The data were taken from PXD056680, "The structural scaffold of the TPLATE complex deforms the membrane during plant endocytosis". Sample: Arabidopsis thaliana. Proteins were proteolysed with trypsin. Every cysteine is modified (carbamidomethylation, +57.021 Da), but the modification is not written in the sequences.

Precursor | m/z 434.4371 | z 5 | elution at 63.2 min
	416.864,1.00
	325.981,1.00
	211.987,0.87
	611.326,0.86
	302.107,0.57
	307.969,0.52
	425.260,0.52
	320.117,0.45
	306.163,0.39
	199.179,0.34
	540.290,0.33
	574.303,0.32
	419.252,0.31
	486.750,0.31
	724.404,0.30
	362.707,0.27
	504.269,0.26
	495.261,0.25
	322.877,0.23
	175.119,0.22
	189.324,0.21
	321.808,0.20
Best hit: LSHVHISESQNVIIADHIR
P(correct): 0.90
PTMs: none | Monoisotopic mass: 2167.1498 Da | Precursor error: -0.3 ppm | Intensity explained: 39% | Backbone bonds with an ion: 7 of 18 | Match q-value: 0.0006 | Order taken from the database: L1-H5, I6-V12, H17-I18
Matched peaks:
m/z 175.119: y1
m/z 306.163: y5++
m/z 362.707: y6++
m/z 419.252: y7++
m/z 425.260: y3
m/z 486.750: b9-H2O++
m/z 540.290: y4
m/z 574.303: b5
m/z 611.326: y5
m/z 724.404: y6